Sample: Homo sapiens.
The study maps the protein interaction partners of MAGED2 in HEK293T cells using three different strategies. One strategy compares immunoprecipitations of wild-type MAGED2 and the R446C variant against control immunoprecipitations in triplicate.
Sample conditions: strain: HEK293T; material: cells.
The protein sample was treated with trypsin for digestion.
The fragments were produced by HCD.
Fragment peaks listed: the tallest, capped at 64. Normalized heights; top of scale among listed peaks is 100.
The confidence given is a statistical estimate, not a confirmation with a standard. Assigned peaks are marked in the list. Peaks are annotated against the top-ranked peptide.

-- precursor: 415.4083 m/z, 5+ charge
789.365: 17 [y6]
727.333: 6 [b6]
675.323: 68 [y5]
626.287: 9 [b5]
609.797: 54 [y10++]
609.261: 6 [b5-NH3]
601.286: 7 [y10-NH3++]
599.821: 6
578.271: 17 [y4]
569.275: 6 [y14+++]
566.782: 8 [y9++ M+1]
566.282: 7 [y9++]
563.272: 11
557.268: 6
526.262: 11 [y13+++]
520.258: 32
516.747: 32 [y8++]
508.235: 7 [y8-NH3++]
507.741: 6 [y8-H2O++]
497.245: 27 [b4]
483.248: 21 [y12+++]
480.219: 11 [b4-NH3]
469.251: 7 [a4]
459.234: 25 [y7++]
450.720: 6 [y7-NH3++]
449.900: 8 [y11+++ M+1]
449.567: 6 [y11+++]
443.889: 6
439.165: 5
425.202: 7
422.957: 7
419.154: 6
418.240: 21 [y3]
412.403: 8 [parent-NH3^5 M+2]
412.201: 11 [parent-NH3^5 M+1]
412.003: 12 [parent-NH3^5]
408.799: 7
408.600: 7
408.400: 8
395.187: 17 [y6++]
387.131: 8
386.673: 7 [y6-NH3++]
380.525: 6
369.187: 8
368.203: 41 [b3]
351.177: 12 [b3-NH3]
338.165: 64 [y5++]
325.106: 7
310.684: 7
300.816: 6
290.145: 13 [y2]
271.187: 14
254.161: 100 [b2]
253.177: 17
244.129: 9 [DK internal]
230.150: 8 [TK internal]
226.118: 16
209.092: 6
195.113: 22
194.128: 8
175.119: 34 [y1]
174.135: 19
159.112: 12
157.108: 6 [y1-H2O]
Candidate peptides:
  RPNEETKSVDKNPC[Carbamidomethyl]KDR | 99%
Modified residues: carbamidomethylation on C14
Elemental formula: C83H141N29O31S
Precursor mass error: -0.9 ppm
Intensity explained: 74%
Stretches of unproven order: R1-P2